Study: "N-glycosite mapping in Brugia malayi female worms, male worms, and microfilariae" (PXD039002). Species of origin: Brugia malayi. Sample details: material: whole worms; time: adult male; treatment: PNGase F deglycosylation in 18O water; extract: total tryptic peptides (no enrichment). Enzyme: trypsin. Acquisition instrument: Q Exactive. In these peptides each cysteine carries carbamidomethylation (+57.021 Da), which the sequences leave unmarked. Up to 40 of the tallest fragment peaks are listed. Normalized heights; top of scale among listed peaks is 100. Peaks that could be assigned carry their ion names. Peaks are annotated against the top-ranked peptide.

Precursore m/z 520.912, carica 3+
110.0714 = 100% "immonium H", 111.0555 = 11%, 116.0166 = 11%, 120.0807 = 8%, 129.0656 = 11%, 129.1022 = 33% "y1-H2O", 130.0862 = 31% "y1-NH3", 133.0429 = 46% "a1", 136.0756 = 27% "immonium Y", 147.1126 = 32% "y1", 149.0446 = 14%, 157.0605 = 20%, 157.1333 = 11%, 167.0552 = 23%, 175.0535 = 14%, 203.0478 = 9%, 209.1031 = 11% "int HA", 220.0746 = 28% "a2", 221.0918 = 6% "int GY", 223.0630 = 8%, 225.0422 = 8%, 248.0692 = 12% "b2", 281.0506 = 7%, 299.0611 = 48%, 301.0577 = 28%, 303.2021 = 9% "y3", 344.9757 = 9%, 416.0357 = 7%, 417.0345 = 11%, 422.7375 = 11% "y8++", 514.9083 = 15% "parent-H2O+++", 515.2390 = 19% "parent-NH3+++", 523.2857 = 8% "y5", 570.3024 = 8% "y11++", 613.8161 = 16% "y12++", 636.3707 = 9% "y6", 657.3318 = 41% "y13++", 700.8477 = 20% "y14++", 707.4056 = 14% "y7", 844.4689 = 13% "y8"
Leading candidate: CSSSASHHALGYGVK (confidence 99%)
Matched intensity: 66%
Backbone bonds with an ion: 10 of 14
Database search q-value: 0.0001
From protein: Bm5878 (Bm5878, A0A0H5S4B8)
Organism: Brugia malayi